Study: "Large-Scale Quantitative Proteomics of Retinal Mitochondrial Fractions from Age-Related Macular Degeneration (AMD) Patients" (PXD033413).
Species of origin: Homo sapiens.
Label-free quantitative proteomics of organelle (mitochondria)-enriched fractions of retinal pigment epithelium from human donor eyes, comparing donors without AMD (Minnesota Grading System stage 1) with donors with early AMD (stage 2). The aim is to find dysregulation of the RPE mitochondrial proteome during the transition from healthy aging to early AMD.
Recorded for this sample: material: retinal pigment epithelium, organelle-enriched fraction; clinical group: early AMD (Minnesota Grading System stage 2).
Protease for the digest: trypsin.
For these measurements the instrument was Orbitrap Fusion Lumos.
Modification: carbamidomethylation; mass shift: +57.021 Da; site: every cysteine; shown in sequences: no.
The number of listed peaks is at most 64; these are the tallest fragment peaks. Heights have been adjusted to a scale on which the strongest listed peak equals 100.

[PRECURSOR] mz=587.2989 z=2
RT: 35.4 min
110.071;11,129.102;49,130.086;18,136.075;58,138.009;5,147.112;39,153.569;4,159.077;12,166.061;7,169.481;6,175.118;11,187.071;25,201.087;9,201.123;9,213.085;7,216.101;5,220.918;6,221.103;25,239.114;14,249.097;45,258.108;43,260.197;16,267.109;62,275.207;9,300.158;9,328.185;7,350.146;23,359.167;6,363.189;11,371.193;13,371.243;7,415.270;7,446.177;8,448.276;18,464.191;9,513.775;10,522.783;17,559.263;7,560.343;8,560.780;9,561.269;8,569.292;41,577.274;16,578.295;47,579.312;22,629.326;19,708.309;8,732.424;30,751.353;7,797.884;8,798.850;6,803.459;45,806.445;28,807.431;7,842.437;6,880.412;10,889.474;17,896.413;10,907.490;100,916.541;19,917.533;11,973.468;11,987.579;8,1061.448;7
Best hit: EHTNLMSTLK, probability 99%
Mods: none
Monoisotopic mass: 1172.5860 Da
Bond coverage: 7 of 9
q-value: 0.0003
Source protein: Clusterin-like protein 1 (CLUL1, Q15846)
Species: Homo sapiens
Neutral mass: 1172.583 Da
Peak assignments:
907.490,y8
267.109,b2
129.102,y1-H2O
578.295,parent-H2O++
249.097,b2-H2O
147.112,y1
806.445,y7
350.146,b3-H2O
579.312,y5
130.086,y1-NH3
448.276,y4
522.783,y9++
889.474,y8-H2O
577.274,b5-H2O
260.197,y2
239.114,a2
110.071,Imm-H
513.775,y9-H2O++
464.191,b4-H2O
708.309,b6-H2O
Likely co-fragmented peptide: DAALATALGDKK/2 at m/z 587.33, with b2 187.071, b3 258.108, y2 275.207, b4 371.193, y5 560.343, y7 732.424, y8 803.459, y9 916.541, y10 987.579